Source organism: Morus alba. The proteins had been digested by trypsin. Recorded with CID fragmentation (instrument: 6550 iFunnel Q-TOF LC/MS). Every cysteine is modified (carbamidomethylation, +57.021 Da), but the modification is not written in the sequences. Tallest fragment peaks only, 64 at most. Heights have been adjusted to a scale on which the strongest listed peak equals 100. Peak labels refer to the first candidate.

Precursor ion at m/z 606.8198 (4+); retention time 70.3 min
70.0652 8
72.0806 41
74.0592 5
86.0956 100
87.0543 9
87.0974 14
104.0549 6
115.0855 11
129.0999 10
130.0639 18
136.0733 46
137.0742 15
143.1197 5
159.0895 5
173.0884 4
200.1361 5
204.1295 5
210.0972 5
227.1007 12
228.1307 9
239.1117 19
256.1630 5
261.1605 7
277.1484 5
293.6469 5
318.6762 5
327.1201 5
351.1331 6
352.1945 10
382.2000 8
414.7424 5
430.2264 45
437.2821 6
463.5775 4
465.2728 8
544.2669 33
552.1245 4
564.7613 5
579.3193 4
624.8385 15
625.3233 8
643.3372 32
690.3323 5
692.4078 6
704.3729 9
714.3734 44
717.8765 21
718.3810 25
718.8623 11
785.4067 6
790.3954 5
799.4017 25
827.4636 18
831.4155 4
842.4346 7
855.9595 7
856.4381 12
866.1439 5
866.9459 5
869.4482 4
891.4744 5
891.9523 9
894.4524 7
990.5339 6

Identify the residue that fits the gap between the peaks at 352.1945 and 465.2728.
The match is leucine or isoleucine (L/I): gap 113.0783, residue mass 113.0841.

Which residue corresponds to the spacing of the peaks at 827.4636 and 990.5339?
The step is 163.0703; tyrosine (Y) has residue mass 163.0633 and matches it.

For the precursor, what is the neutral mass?
Applying (m/z − 1.00728) × 4 yields 2423.250 Da.

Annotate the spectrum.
{"74.06": "y(1)++ +K", "204.13": "y(2) +G", "430.23": "y(4) +PE", "544.27": "y(5) +N", "643.34": "y(6) +V", "714.37": "y(7) +A", "827.46": "y(8) +L", "990.53": "y(9) +Y", "866.95": "y(15)++", "239.11": "b(2) +TH", "352.19": "b(3) +L", "465.27": "b(4) +I", "579.32": "b(5) +N", "692.41": "b(6) +L", "894.45": "b(8) +SD", "624.84": "b(11)++ +KPE", "717.88": "b(12)++ +W", "799.40": "b(13)++ +Y", "855.96": "b(14)++ +L", "891.47": "b(15)++ +A", "129.10": "y(1)-H2O", "625.32": "y(6)-H2O", "790.40": "b(13)-H2O++", "437.28": "a(4)", "200.14": "internal-IN-CO", "227.10": "internal-PE", "228.13": "internal-IN", "70.07": "immonium P", "72.08": "immonium V", "86.10": "immonium L/I", "87.05": "immonium N", "136.07": "immonium Y", "159.09": "immonium W", "87.10": "immonium L/I isotope", "718.38": "b(12)++ isotope"}

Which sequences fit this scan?
THLINLSDKPEWYLAVNPEGK, probability 0.99

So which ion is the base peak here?
The signal at m/z 86.0956 is annotated immonium L/I: the immonium ion of leucine or isoleucine.

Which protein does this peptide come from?
Glutathione S-transferase (L484_025426, W9RCX8, Morus notabilis), residues 39 to 59.

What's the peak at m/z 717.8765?
The peak at m/z 717.8765 belongs to b(12)++, i.e. the first 12 residues (THLINLSDKPEW), charge 2+.

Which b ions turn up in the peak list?
b2, b3, b4, b5, b6, b8, b11, b12, b13, b14 and b15.